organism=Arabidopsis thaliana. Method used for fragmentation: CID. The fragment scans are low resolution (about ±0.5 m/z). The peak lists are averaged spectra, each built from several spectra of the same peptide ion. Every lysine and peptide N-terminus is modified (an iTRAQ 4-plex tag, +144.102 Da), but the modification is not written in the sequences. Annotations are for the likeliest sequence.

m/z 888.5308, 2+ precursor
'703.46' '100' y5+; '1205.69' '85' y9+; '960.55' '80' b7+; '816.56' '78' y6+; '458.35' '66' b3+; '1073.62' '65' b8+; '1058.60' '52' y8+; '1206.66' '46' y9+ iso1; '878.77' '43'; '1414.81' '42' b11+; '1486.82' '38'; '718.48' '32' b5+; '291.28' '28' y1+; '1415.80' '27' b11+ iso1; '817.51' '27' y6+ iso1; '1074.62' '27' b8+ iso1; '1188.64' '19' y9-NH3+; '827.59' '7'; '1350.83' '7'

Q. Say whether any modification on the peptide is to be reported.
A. Yep: oxidation on M5.

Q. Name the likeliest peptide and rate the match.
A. TVLIM(ox)ELINNIAK (prob. 99%)

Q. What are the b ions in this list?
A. b3, b5, b7, b8 and b11.

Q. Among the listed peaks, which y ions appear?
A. y1, y5, y6, y8 and y9.

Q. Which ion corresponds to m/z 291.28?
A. For m/z 291.28, the assignment is y1+: the last residue (K), charge 1+.

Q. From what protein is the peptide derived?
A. ATP synthase subunit beta, chloroplastic (atpB, P19366), residues 179 to 191.